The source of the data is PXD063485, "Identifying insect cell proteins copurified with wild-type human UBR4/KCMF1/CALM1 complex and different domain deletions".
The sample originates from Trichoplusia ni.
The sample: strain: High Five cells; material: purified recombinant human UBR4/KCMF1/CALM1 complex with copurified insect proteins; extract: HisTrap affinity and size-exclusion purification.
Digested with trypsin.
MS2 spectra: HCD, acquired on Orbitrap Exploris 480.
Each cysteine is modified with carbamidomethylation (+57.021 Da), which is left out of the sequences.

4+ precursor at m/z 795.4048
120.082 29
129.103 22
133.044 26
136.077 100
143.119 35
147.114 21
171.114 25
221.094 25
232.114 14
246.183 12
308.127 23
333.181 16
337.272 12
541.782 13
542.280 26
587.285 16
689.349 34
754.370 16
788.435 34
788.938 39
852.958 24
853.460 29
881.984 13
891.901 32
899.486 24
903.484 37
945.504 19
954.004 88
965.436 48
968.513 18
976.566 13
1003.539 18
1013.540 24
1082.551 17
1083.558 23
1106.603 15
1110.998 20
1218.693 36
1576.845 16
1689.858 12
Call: AVYAHFPINCVTTEGNSVIEIRNFLGEK, probability 0.99
Precursor mass error: -0.5 ppm | Protein's organism: Trichoplusia ni | Stretches of unproven order: A1-V2, Y3-H5, P7-I8, G15-V18, I19-E20, I21-L25, G26-E27
Assigned peaks: 136.077: imm Y; 954.004: y17++; 788.938: y14++ iso1; 903.484: y16++; 1218.693: y10; 143.119: a2; 788.435: y14++; 689.349: b6; 853.460: y15++ iso1; 120.082: imm F; 133.044: imm C(cam); 542.280: b5; 171.114: b2; 899.486: b8; 1013.540: b9; 852.958: y15++; 1083.558: y19++; 129.103: y1-H2O; 147.114: y1; 1003.539: y18++; 587.285: b10++; 333.181: y3; 976.566: y8